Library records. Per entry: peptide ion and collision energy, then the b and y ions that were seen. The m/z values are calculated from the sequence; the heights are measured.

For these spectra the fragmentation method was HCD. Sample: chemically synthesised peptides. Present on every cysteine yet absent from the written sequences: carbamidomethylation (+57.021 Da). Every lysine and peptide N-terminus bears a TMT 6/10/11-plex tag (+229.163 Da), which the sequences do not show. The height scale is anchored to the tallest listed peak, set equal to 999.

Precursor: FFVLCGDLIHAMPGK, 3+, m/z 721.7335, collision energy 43
m/z 265.679 intensiteit 20 (y3++)
m/z 376.276 intensiteit 380 (y1)
m/z 377.239 intensiteit 380 (b1)
m/z 433.297 intensiteit 170 (y2)
m/z 524.307 intensiteit 579 (b2)
m/z 530.350 intensiteit 999 (y3)
m/z 623.375 intensiteit 749 (b3)
m/z 661.390 intensiteit 270 (y4)
m/z 732.428 intensiteit 130 (y5)
m/z 736.460 intensiteit 480 (b4)
m/z 869.486 intensiteit 70 (y6)
m/z 896.490 intensiteit 90 (b5)
m/z 953.512 intensiteit 50 (b6)
m/z 1068.539 intensiteit 869 (b7)
m/z 1181.623 intensiteit 170 (b8)
m/z 1294.707 intensiteit 50 (b9)

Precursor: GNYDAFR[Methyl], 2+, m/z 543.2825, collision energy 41
m/z 189.135 intensiteit 999 (y1)
m/z 287.192 intensiteit 110 (b1)
m/z 336.203 intensiteit 50 (y2)
m/z 401.235 intensiteit 260 (b2)
m/z 407.240 intensiteit 739 (y3)
m/z 522.267 intensiteit 40 (y4)
m/z 564.298 intensiteit 130 (b3)
m/z 679.325 intensiteit 729 (b4)
m/z 685.330 intensiteit 30 (y5)
m/z 750.362 intensiteit 190 (b5)
m/z 799.373 intensiteit 10 (y6)
m/z 897.430 intensiteit 30 (b6)

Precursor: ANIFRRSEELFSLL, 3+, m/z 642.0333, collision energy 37
m/z 132.102 intensiteit 657 (y1)
m/z 245.186 intensiteit 605 (y2)
m/z 301.207 intensiteit 105 (b1)
m/z 332.218 intensiteit 26 (y3)
m/z 415.250 intensiteit 105 (b2)
m/z 416.256 intensiteit 105 (b5++)
m/z 494.306 intensiteit 105 (b6++)
m/z 528.334 intensiteit 79 (b3)
m/z 602.343 intensiteit 263 (b8++)
m/z 666.865 intensiteit 921 (b9++)
m/z 675.403 intensiteit 53 (b4)
m/z 723.407 intensiteit 447 (b10++)
m/z 796.941 intensiteit 552 (b11++)
m/z 840.457 intensiteit 999 (b12++)
m/z 896.999 intensiteit 184 (b13++)

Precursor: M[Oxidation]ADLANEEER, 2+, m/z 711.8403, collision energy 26
m/z 175.119 intensiteit 829 (y1)
m/z 304.162 intensiteit 999 (y2)
m/z 377.206 intensiteit 270 (b1)
m/z 433.204 intensiteit 290 (y3)
m/z 448.243 intensiteit 70 (b2)
m/z 562.247 intensiteit 40 (y4)
m/z 563.270 intensiteit 829 (b3)
m/z 676.354 intensiteit 160 (b4)
m/z 747.391 intensiteit 130 (b5)
m/z 860.411 intensiteit 959 (y7)
m/z 975.438 intensiteit 110 (y8)
m/z 990.476 intensiteit 170 (b7)
m/z 1046.475 intensiteit 210 (y9)
m/z 1119.519 intensiteit 440 (b8)
m/z 1248.562 intensiteit 210 (b9)

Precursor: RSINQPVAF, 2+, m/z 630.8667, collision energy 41
m/z 166.086 intensiteit 170 (y1)
m/z 237.123 intensiteit 70 (y2)
m/z 350.719 intensiteit 200 (b4++)
m/z 386.271 intensiteit 50 (b1)
m/z 414.748 intensiteit 999 (b5++)
m/z 433.245 intensiteit 30 (y4)
m/z 463.274 intensiteit 689 (b6++)
m/z 473.303 intensiteit 30 (b2)
m/z 512.809 intensiteit 210 (b7++)
m/z 548.327 intensiteit 30 (b8++)
m/z 586.387 intensiteit 40 (b3)
m/z 700.430 intensiteit 350 (b4)
m/z 828.489 intensiteit 539 (b5)
m/z 925.542 intensiteit 30 (b6)
m/z 1024.610 intensiteit 30 (b7)

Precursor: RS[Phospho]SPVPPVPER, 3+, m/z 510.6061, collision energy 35
m/z 175.119 intensiteit 360 (y1)
m/z 193.639 intensiteit 50 (b1++)
m/z 277.138 intensiteit 220 (b2++)
m/z 299.171 intensiteit 110 (y5++)
m/z 320.654 intensiteit 130 (b3++)
m/z 347.698 intensiteit 709 (y6++)
m/z 369.181 intensiteit 40 (b4++)
m/z 386.271 intensiteit 50 (b1)
m/z 401.214 intensiteit 240 (y3)
m/z 418.715 intensiteit 490 (b5++)
m/z 467.241 intensiteit 80 (b6++)
m/z 500.283 intensiteit 80 (y4)
m/z 565.302 intensiteit 120 (b8++)
m/z 597.336 intensiteit 619 (y5)
m/z 694.388 intensiteit 999 (y6)
m/z 793.457 intensiteit 40 (y7)
m/z 836.423 intensiteit 110 (b5)
m/z 890.509 intensiteit 140 (y8)
m/z 977.541 intensiteit 60 (y9)

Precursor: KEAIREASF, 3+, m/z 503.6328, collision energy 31
m/z 166.086 intensiteit 999 (y1)
m/z 253.118 intensiteit 735 (y2)
m/z 294.218 intensiteit 264 (b1++)
m/z 358.739 intensiteit 659 (b2++)
m/z 394.258 intensiteit 434 (b3++)
m/z 450.800 intensiteit 565 (b4++)
m/z 628.890 intensiteit 151 (b7++)
m/z 672.406 intensiteit 170 (b8++)
m/z 722.383 intensiteit 170 (y6)
m/z 793.420 intensiteit 603 (y7)
m/z 922.463 intensiteit 302 (y8)

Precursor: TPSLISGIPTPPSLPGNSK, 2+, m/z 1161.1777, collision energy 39
m/z 331.218 intensiteit 370 (b1)
m/z 376.276 intensiteit 90 (y1)
m/z 463.308 intensiteit 110 (y2)
m/z 515.303 intensiteit 120 (b3)
m/z 563.327 intensiteit 110 (y9++)
m/z 577.351 intensiteit 40 (y3)
m/z 628.387 intensiteit 310 (b4)
m/z 634.372 intensiteit 30 (y4)
m/z 731.425 intensiteit 999 (y5)
m/z 741.471 intensiteit 230 (b5)
m/z 828.503 intensiteit 150 (b6)
m/z 844.509 intensiteit 90 (y6)
m/z 885.524 intensiteit 519 (b7)
m/z 931.541 intensiteit 60 (y7)
m/z 998.608 intensiteit 360 (b8)
m/z 1028.594 intensiteit 140 (y8)
m/z 1125.646 intensiteit 579 (y9)
m/z 1196.709 intensiteit 60 (b10)
m/z 1226.694 intensiteit 20 (y10)
m/z 1323.747 intensiteit 210 (y11)
m/z 1580.885 intensiteit 20 (y14)

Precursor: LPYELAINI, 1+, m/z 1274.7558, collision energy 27
m/z 343.254 intensiteit 490 (b1)
m/z 440.307 intensiteit 30 (b2)
m/z 543.350 intensiteit 20 (y5)
m/z 603.370 intensiteit 130 (b3)
m/z 732.413 intensiteit 460 (b4)
m/z 845.497 intensiteit 559 (b5)
m/z 916.534 intensiteit 949 (b6)
m/z 932.509 intensiteit 380 (y8)
m/z 1029.618 intensiteit 999 (b7)
m/z 1143.661 intensiteit 370 (b8)

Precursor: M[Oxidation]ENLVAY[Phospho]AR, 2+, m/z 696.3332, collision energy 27
m/z 175.119 intensiteit 999 (y1)
m/z 246.156 intensiteit 120 (y2)
m/z 377.206 intensiteit 400 (b1)
m/z 489.186 intensiteit 170 (y3)
m/z 506.248 intensiteit 360 (b2)
m/z 560.223 intensiteit 519 (y4)
m/z 620.291 intensiteit 180 (b3)
m/z 659.291 intensiteit 290 (y5)
m/z 733.375 intensiteit 360 (b4)
m/z 772.375 intensiteit 240 (y6)
m/z 832.444 intensiteit 500 (b5)
m/z 886.418 intensiteit 390 (y7)
m/z 903.481 intensiteit 310 (b6)
m/z 1015.461 intensiteit 110 (y8)
m/z 1146.510 intensiteit 120 (b7)

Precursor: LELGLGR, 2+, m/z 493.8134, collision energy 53
m/z 175.119 intensiteit 539 (y1)
m/z 232.140 intensiteit 120 (y2)
m/z 343.254 intensiteit 480 (b1)
m/z 345.224 intensiteit 30 (y3)
m/z 402.246 intensiteit 90 (y4)
m/z 472.297 intensiteit 999 (b2)
m/z 515.330 intensiteit 110 (y5)
m/z 585.381 intensiteit 170 (b3)
m/z 642.402 intensiteit 140 (b4)
m/z 644.373 intensiteit 30 (y6)